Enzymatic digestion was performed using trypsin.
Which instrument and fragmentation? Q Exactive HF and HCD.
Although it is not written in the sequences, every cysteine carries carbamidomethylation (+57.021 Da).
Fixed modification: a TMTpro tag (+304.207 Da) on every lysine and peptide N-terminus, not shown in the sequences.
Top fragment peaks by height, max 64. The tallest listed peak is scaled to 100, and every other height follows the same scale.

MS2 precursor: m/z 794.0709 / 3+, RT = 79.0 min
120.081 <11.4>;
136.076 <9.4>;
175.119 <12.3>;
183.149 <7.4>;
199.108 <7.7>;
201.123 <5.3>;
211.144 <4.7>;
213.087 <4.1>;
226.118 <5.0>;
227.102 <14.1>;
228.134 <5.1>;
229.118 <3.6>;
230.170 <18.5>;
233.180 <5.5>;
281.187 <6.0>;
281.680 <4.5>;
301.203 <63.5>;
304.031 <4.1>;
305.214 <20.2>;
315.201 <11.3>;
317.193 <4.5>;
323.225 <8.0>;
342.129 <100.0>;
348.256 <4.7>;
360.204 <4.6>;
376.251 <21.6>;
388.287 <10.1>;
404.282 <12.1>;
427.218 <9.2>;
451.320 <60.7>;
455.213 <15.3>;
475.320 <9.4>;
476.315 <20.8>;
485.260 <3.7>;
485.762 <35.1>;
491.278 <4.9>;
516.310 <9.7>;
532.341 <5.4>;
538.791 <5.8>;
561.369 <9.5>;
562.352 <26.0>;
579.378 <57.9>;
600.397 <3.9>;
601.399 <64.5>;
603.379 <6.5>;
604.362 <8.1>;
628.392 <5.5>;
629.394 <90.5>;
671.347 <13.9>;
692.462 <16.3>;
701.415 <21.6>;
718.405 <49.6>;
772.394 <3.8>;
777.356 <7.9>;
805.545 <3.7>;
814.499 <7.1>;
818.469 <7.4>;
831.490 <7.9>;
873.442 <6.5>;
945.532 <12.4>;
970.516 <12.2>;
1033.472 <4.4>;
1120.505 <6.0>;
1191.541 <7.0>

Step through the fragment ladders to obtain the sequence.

The neutral mass calculated from the precursor m/z 794.0709 and charge 3+ is 2379.191 Da.

y ions: C-terminus first, starting mass water plus a proton (19.018):
y1 175.119: +156.101 = R
y3 317.193: +142.074 = tentatively A + A
y? 671.347: +354.154 = a gap, left open
y? 772.394: +101.047 = T
y? 873.442: +101.048 = T
y? 1033.472: +160.030 = C(+57.02)
y? 1120.505: +87.033 = S
y? 1191.541: +71.036 = A
Beyond the last y ion, up to the whole peptide (MH+): 1188.66 = a gap, left open

b series | from N-terminus | start H+ (1.007):
b1 404.282: +403.275 = V with the terminal +304.21
b2 475.320: +71.038 = A
b3 532.341: +57.021 = G
b4 603.379: +71.038 = A
b5 718.405: +115.026 = D
b6 831.490: +113.085 = L/I
b7 945.532: +114.042 = N

The complement of y 1191.541 lies 244.13 from b 945.532: a gap that fits F + P, or L/I + M (order open)

The steps fix VAGADLN<gap 244.13>ASCTT<gap 354.154><gap 142.074>R, where a mass stands for residues that they leave open. Mass does not tell L from I, so L stands for either.

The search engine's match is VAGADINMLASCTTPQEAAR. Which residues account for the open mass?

- ML: calculated 244.125, observed 244.13
- PQE: calculated 354.154, observed 354.154
- AA: calculated 142.074, observed 142.074
Calculated mass 2379.185 Da; observed 2379.191 Da.

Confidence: near certain
Peak assignments: {"y1": 175.119, "intact tag": 305.214, "y3": 317.193, "b1": 404.282, "b2": 475.320, "b3": 532.341, "b4": 603.379, "y6": 671.347, "b5": 718.405, "y7": 772.394, "b6": 831.490, "y8": 873.442, "b7": 945.532, "y9": 1033.472, "y10": 1120.505, "y11": 1191.541}